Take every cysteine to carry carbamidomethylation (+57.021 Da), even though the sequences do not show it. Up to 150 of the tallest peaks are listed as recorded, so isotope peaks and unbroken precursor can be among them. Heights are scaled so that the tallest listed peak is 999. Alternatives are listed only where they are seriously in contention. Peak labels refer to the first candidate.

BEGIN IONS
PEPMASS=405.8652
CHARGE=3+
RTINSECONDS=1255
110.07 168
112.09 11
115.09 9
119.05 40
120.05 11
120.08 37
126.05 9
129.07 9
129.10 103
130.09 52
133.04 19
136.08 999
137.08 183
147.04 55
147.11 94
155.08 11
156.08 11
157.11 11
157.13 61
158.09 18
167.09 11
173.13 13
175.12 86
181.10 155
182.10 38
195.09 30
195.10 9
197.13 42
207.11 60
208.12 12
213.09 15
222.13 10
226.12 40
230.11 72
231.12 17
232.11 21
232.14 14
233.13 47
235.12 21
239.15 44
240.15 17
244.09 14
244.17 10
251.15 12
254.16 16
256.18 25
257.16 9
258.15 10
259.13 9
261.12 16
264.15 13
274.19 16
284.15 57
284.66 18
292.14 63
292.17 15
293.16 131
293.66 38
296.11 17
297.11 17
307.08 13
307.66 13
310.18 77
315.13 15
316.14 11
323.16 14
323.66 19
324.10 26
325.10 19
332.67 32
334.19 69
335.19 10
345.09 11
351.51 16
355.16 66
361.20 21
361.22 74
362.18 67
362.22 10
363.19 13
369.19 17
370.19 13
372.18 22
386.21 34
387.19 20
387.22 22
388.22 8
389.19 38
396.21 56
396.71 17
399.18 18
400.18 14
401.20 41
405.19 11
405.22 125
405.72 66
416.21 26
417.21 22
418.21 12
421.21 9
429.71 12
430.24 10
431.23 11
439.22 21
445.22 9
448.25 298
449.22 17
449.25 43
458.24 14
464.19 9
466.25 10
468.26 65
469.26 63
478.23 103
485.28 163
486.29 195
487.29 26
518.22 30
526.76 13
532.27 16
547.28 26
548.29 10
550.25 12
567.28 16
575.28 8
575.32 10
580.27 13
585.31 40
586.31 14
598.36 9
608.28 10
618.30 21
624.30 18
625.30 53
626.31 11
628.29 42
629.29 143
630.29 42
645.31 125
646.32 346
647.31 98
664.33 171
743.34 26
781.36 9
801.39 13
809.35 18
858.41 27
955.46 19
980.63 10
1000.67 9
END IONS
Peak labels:
y1: 147.11
y2: 310.18
y3: 439.22
y4: 567.28
y5: 664.33
y5 2+: 332.67
y6: 801.39
y6 2+: 401.20
y7: 858.41
y7 2+: 429.71
y8: 955.46
y8 2+: 478.23
y9 2+: 526.76
y9 3+: 351.51
b2: 261.12
y1-H2O: 129.10
y1-NH3: 130.09
y2-H2O: 292.17
y3-H2O: 421.21
y4-NH3: 550.25
y5-H2O: 646.32
y5-H2O 2+: 323.66
a2: 233.13
internal PG: 155.08
internal GH-CO: 167.09
internal GH: 195.09
internal PQ: 226.12
internal HP: 235.12
internal PGH: 292.14
internal PQE: 355.16
internal PPGH: 389.19
internal PQEY: 518.22
H immonium: 110.07
Y immonium: 136.08
Y immonium 13C: 137.08
Peptide: YPPGHPQEYK
Probability: 0.99
Chemical formula: C57H78N14O16; Monoisotopic mass: 1214.5720 Da; Mass error: +1.4 ppm; Intensity explained: 43%; From protein: Anoctamin-6 (ANO6, Q4KMQ2); Residues: 813-822

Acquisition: Sample: Homo sapiens. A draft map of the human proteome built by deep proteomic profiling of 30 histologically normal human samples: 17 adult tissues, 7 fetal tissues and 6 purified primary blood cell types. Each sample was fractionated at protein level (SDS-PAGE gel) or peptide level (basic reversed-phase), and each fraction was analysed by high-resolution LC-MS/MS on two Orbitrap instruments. The protease used was trypsin. The fragments were produced by HCD.